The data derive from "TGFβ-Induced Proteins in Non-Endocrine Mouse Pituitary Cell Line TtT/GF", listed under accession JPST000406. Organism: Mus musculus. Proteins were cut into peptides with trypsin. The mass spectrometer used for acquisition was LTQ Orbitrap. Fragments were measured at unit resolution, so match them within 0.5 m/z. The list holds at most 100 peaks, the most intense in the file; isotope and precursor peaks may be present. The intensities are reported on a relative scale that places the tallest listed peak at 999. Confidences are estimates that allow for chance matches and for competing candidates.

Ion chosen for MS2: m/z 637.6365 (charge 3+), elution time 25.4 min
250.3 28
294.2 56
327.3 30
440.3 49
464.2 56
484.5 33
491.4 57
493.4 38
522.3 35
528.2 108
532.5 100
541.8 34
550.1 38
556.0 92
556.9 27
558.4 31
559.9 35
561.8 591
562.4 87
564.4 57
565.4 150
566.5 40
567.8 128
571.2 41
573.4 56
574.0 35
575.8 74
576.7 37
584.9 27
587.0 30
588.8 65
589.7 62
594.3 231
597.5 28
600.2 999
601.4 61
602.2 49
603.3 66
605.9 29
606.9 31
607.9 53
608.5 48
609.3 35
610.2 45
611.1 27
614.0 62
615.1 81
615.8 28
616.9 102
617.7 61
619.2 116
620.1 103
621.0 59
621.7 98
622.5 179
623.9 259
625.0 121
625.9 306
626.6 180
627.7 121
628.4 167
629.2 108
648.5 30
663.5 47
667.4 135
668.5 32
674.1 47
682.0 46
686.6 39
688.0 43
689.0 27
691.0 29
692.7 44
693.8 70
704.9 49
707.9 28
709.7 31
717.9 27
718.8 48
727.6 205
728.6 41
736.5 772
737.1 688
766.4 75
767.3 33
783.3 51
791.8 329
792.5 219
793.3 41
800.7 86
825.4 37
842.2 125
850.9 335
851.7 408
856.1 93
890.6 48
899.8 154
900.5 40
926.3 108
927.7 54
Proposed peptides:
  LPTQPSHSHC[Carbamidomethyl]VNNTYR - 0.99
Modified residues: carbamidomethylation on C10
Formula: C80H123N27O26S
Calculated mass: 1909.8853 Da
Intensity explained: 34%
Bonds covered: 9 of 15
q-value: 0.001
Protein: Kelch-like protein 22 (Klhl22, Q99JN2)
Order taken from the database: P5-S8, T14-R16
Ions assigned: 440.3 is b4 | 532.5 is y8^2 | 567.8 is y14^3 | 600.2 is y15^3 | 667.4 is y5 | 668.5 is y5 13C | 736.5 is y12^2 | 737.1 is b13^2 | 766.4 is y6 | 767.3 is y6 13C | 800.7 is y13^2 | 850.9 is y14^2 | 899.8 is y15^2 | 926.3 is y7